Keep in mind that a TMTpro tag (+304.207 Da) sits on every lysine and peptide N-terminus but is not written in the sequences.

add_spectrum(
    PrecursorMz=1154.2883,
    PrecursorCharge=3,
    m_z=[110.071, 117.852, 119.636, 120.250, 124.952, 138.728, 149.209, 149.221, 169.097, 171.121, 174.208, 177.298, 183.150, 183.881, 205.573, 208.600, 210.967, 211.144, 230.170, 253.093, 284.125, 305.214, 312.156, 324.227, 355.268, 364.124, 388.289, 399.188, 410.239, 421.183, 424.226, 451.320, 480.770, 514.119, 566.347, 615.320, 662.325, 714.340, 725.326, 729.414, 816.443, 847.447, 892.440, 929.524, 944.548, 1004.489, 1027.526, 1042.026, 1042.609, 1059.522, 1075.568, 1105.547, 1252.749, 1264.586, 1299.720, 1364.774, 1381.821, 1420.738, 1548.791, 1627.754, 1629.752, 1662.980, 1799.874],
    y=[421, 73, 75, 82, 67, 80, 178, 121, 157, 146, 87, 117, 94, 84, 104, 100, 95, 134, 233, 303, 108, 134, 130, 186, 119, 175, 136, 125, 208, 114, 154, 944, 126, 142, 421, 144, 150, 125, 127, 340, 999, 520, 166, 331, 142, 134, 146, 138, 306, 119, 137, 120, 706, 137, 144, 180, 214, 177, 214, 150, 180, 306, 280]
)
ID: QSP[+15.9949]VDIDTATAQHDPALQPLLISYDK
Conf.: 35%
Identified fragments: 816.443: y4; 451.320: y1; 1252.749: y8; 847.447: b5; 110.071: H immonium; 566.347: y2; 729.414: y3; 929.524: y5; 1042.609: y6; 253.093: int. HD; 1799.874: b14; 410.239: int. PALQ; 324.227: int. PLL; 169.097: int. PA; 1075.568: b7; 305.214: cleaved tag; 211.144: int. PL; 421.183: int. HDPA; 284.125: int. DPA; 183.150: int. PL-CO

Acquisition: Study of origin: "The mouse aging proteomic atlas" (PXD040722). Derived from Mus musculus. Sample conditions: strain: C57BL/6J; genotype: wild type; mixed in run: ages 6, 15, 24 and 30 months. Protease for the digest: trypsin. Run on Orbitrap Fusion Lumos.